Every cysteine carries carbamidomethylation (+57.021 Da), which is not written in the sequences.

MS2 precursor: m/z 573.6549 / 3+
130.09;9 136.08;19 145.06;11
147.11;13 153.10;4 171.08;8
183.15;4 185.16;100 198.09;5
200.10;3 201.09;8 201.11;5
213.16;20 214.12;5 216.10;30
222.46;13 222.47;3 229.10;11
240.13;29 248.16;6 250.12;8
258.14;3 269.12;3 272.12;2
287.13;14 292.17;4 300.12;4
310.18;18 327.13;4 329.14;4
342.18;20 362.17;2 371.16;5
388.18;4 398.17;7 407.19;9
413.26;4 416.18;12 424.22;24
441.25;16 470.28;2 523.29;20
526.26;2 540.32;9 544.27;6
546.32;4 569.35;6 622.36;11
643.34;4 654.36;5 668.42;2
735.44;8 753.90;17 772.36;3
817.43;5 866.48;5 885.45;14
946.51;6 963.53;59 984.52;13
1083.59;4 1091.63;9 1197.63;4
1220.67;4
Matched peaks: a2 = 185.16, y8 = 963.53, internal SGA = 216.10, internal EK-H2O = 240.13, y3 = 424.22, y4 = 523.29, b2 = 213.16, internal PMI = 342.18, imm(Y) = 136.08, y2 = 310.18, y14++ = 753.90, internal PMIV = 441.25, internal SGAA = 287.13, b10 = 984.52, y1 = 147.11, internal SG = 145.06, internal PM = 229.10, y5 = 622.36, y3-NH3 = 407.19, y9 = 1091.63, y1-NH3 = 130.09, internal PMIVV = 540.32, y6 = 735.44, internal AE = 201.09, y8-NH3 = 946.51, internal PMIVVN = 654.36, internal VN = 214.12, internal PM-CO = 201.11, y7 = 866.48, internal SGA-H2O = 198.09, y2-H2O = 292.17, y9++ = 546.32, internal GAAE = 329.14, y10 = 1220.67, internal GAA = 200.10, internal EK = 258.14, internal KPMI = 470.28, internal AAE = 272.12
Top candidate: VISGAAEKPMIVVNYK
How sure: 0.99
Mods: none | Formula: C78H131N19O22S | Monoisotopic mass: 1717.9437 Da | Explained intensity: 80% | Bond coverage: 11 of 15 | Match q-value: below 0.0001 | Protein: Heat shock cognate 70 kDa protein (KK1_027461, A0A151S7R0) | Position in protein: 97-112 | Protein's organism: Cajanus cajan | Neutral mass: 1717.943 Da

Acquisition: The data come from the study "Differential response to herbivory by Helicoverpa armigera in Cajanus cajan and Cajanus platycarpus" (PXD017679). Sample source (organism): Cajanus cajan. Experimental condition: material: leaf. Cleaved with trypsin. Measured on Q Exactive HF.